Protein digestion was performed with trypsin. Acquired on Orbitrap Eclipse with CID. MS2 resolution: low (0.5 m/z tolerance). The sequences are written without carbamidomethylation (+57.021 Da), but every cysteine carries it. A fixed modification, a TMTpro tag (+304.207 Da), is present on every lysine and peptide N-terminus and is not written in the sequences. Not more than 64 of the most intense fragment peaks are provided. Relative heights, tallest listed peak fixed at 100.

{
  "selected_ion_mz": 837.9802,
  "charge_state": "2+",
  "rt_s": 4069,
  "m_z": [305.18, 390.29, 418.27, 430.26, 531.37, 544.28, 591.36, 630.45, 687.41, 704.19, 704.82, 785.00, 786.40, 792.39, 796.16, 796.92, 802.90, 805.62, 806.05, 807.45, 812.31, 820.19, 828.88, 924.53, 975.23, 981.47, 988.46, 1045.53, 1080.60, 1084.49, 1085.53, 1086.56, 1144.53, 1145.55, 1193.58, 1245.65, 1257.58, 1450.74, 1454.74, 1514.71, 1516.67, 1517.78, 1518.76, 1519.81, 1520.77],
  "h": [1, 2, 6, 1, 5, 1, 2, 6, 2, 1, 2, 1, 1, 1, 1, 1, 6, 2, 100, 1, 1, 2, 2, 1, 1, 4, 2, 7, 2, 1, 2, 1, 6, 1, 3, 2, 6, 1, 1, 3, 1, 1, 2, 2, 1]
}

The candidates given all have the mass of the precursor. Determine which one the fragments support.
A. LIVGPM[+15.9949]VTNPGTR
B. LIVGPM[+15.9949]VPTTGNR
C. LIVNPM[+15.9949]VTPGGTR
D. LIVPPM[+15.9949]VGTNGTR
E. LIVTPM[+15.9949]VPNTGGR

Choice A (LIVGPM[+15.9949]VTNPGTR). Series b and y, matched ions: 12 for A, 9 for B, 9 for C, 7 for D and 9 for E.

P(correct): 0.99
Annotated peaks: 430.26 = y4 | 544.28 = y5 | 1045.53 = y10 | 1144.53 = y11 | 1257.58 = y12 | 418.27 = b1 | 531.37 = b2 | 630.45 = b3 | 687.41 = b4 | 1245.65 = b9 | 1145.55 = y11 isotope